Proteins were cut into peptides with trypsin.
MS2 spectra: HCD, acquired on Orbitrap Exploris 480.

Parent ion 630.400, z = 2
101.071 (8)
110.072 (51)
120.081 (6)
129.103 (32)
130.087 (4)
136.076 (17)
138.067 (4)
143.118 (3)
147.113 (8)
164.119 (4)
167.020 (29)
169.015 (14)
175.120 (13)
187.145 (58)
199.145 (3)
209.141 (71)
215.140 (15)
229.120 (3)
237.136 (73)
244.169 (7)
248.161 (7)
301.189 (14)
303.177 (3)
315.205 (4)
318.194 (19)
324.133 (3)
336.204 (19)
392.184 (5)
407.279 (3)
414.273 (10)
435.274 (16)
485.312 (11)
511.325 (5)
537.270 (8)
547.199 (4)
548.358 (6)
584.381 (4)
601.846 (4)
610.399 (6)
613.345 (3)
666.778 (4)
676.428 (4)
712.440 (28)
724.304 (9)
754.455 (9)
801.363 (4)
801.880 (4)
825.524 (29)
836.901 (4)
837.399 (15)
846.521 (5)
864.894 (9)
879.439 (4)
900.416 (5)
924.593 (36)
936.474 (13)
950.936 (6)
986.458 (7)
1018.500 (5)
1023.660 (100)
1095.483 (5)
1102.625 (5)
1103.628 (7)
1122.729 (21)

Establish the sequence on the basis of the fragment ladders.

In neutral form, the 2+ precursor at m/z 630.400 has a mass of 1258.785 Da.

y ladder from the C-terminus, baseline water + proton = 19.018:
y1 147.113: +128.095 = K
y2 244.169: +97.056 = P
y3 301.189: +57.020 = G
y4 414.273: +113.084 = L/I
y5 485.312: +71.039 = A
y6 584.381: +99.069 = V
y? 712.440: +128.059 = a gap that may be Q, or A + G (this step gives no order)
y? 825.524: +113.084 = L/I
y? 924.593: +99.069 = V
y? 1023.660: +99.067 = V
y? 1122.729: +99.069 = V
How far from the last y ion to MH+? 137.06 = H

Stepping through the b ions from the N-terminus, beginning from a proton (1.007):
b2 237.136: +236.129 = a gap that may be H + V (this step gives no order)
b3 336.204: +99.068 = V
b4 435.274: +99.070 = V
b5 548.358: +113.084 = L/I
b? 846.521: +298.163 = an unresolved gap

What the steps support is HVVVL(128.059 Da)VALGPK; they leave the rest open. Leu and Ile weigh the same, so both are written L.

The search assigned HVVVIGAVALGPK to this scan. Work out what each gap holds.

- GA: calculated 128.059, observed 128.059
Its calculated mass is 1258.776 Da, and the precursor gives 1258.785.

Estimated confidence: 99%
Fragment annotation:
110.072	H immonium
129.103	y1-H2O
130.087	y1-NH3
147.113	y1
199.145	internal VV
209.141	a2
237.136	b2
244.169	y2
301.189	y3
318.194	b3-H2O
336.204	b3
407.279	a4
414.273	y4
435.274	b4
485.312	y5
548.358	b5
584.381	y6
712.440	y8
825.524	y9
846.521	b9
924.593	y10
1023.660	y11
1122.729	y12